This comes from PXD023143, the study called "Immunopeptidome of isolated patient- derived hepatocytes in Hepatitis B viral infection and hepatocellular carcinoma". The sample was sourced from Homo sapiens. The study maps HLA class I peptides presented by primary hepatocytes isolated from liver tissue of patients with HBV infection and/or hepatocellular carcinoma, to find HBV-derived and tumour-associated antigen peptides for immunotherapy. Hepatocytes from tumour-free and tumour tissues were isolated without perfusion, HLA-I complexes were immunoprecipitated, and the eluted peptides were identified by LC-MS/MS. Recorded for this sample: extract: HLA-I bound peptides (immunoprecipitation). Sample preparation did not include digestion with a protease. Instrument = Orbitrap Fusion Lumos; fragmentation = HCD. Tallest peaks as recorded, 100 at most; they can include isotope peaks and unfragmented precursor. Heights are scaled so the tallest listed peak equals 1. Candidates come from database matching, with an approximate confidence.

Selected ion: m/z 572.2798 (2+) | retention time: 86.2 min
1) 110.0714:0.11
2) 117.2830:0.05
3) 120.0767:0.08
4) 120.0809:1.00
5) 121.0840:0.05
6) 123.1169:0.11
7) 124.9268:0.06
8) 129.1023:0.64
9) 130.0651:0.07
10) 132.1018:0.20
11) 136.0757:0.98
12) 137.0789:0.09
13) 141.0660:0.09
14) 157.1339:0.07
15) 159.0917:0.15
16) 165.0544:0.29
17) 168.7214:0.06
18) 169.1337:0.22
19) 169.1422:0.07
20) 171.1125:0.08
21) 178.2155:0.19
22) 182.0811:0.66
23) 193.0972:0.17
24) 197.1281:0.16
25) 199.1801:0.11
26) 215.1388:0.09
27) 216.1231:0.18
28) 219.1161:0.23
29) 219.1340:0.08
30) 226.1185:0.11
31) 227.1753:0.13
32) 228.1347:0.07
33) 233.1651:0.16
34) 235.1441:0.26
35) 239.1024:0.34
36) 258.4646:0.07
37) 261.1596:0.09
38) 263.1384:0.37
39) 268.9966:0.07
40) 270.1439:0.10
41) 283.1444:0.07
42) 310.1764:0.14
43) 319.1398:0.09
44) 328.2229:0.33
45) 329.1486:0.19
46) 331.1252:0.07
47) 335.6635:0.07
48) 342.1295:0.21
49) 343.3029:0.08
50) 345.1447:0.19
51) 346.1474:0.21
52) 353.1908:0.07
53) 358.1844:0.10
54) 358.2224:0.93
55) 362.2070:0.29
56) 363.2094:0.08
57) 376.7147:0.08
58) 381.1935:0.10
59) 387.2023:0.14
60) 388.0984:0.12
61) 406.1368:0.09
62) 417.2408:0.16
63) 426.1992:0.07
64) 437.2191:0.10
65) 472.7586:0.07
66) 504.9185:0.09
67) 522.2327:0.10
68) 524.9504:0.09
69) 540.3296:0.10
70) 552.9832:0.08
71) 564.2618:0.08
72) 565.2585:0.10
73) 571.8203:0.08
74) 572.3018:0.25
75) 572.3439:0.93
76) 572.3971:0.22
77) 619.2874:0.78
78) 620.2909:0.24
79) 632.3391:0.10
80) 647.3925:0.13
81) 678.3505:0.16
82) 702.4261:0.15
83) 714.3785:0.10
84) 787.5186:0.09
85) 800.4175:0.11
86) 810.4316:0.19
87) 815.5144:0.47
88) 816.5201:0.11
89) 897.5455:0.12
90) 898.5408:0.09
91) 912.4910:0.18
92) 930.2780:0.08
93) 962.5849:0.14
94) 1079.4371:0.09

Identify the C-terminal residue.
Tyrosine, written Y.

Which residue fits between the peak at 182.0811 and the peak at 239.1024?
Delta = 57.0213; match: glycine (G) (residue mass 57.0215).

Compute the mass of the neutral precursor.
Neutral mass = 2 × (m/z − 1.00728) = 1142.545 Da.

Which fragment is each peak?
136.0757 = imm(Y), 137.0789 = imm(Y) 13C, 159.0917 = imm(W), 182.0811 = y1, 235.1441 = a2, 239.1024 = y2, 263.1384 = b2, 362.2070 = b3, 363.2094 = b3 13C, 381.1935 = int PPW, 426.1992 = int YVY, 522.2327 = y4, 619.2874 = y5, 620.2909 = y5 13C

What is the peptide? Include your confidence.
{"VYVYPPWGY": 0.99}

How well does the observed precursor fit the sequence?
Calculated m/z 572.2791 implies an error of +1.2 ppm.